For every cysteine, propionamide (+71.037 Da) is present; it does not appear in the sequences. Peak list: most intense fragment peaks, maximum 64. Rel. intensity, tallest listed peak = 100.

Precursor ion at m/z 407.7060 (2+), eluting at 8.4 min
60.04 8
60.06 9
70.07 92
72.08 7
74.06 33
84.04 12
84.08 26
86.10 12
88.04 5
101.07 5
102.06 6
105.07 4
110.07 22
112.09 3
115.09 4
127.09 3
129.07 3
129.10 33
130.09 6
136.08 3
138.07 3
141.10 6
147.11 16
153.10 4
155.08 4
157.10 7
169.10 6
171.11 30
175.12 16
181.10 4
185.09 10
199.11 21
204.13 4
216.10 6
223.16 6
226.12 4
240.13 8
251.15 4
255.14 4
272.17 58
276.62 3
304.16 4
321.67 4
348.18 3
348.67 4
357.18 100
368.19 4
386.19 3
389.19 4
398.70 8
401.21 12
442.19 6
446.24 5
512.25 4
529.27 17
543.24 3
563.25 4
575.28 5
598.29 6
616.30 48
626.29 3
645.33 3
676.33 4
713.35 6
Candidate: TPSQEPR (prob. 99%)
Monoisotopic mass: 813.3981 Da
Precursor mass error: -0.8 ppm
Share of listed intensity explained: 66%
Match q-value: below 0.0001
Protein: Patatin like phospholipase domain containing 6 (PNPLA6, F1MJZ8)
Residues: 463-469
Taxon: Bos taurus
Neutral mass: 813.397 Da
Stretches of unproven order: none
Assignments: 357.18 is y6++ | 70.07 is imm. P | 272.17 is y2 | 616.30 is y5 | 74.06 is a1 | 171.11 is a2 | 199.11 is b2 | 529.27 is y4 | 175.12 is y1 | 84.04 is imm. E-H2O | 401.21 is y3 | 185.09 is internal PS | 60.04 is imm. S | 157.10 is internal PS-CO | 442.19 is internal PSQE | 102.06 is imm. E | 598.29 is y5-H2O | 216.10 is internal SQ | 101.07 is imm. Q | 255.14 is y2-NH3 | 181.10 is b2-H2O | 512.25 is y4-NH3 | 348.67 is y6-NH3++ | 348.18 is y6-H2O++ | 543.24 is b5 | 112.09 is imm. R-NH3

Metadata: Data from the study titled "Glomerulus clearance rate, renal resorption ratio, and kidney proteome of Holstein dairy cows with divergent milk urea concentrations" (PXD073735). The sample originates from Bos taurus. The sample: strain: German Holstein; material: kidney cortex and medulla; medium: total mixed ration, 15% crude protein. Proteins were proteolysed with trypsin. Instrument used: Q Exactive HF.